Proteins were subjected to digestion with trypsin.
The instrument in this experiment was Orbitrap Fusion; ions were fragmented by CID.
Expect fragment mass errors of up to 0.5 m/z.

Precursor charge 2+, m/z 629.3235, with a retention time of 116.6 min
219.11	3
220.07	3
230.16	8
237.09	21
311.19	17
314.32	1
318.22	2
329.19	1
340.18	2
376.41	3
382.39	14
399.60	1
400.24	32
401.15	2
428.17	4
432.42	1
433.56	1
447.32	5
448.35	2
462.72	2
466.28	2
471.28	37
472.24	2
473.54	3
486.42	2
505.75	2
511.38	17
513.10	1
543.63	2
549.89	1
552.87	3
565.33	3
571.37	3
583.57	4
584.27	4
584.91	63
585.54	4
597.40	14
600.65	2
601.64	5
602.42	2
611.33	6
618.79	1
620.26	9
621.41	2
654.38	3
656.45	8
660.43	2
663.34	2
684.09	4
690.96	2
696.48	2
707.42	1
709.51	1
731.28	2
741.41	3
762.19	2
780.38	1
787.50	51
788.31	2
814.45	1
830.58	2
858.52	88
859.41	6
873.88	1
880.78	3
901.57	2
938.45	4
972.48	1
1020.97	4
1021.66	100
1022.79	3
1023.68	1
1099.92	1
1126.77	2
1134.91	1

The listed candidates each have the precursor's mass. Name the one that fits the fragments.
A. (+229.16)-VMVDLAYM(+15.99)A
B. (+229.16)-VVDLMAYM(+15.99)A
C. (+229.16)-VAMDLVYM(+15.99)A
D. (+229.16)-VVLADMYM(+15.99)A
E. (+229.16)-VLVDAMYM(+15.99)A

It is B, (+229.16)-VVDLMAYM(+15.99)A.

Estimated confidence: 0.99
Peaks accounted for: 237.09 [y2] | 400.24 [y3] | 471.28 [y4] | 656.45 [b4] | 787.50 [b5] | 858.52 [b6] | 1021.66 [b7] | 219.11 [y2-18] | 220.07 [y2-17] | 584.27 [y5-18] | 830.58 [a6] | 620.26 [precursor-18^2+] | 401.15 [y3 M+1] | 472.24 [y4 M+1] | 788.31 [b5 M+1] | 859.41 [b6 M+1] | 1022.79 [b7 M+1]